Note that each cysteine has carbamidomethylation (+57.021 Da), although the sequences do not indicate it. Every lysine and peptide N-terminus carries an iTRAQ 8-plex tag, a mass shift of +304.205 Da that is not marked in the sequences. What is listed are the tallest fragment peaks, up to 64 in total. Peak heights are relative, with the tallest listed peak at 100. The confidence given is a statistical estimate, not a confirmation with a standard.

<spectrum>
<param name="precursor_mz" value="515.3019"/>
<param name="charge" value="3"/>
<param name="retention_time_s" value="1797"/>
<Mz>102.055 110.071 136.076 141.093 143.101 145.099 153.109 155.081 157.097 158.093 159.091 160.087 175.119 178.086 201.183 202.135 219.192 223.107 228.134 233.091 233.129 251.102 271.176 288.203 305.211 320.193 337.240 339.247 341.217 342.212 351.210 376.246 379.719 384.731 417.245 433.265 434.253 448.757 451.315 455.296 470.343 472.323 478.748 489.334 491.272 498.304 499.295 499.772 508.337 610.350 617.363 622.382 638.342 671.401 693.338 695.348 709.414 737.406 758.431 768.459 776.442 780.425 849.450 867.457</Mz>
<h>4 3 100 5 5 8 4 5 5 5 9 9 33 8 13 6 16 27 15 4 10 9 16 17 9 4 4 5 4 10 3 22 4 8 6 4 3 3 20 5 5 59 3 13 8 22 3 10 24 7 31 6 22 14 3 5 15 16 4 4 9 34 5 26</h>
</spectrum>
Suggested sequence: ALETGPYGK - near certain
Modified residues: only the fixed ones
Molecular formula: C56[13C]14H114N16[15N]2O20
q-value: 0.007
Protein's organism: Penaeus vannamei
Measured neutral mass: 1542.884 Da
Residues whose order the peaks leave open: E3-G5
Marked peaks: 451.315 [y1], 508.337 [y2], 671.401 [y3], 768.459 [y4], 384.731 [y4++], 376.246 [b1], 489.334 [b2], 776.442 [b5], 758.431 [b5-H2O], 102.055 [E immonium], 136.076 [Y immonium], 305.211 [whole tag]

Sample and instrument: Origin (species): Penaeus vannamei. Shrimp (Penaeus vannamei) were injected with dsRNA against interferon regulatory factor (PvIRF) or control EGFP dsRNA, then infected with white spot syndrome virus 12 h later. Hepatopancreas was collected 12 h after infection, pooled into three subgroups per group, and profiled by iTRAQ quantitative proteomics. The peptides result from digestion with trypsin. Instrument: Q Exactive HF.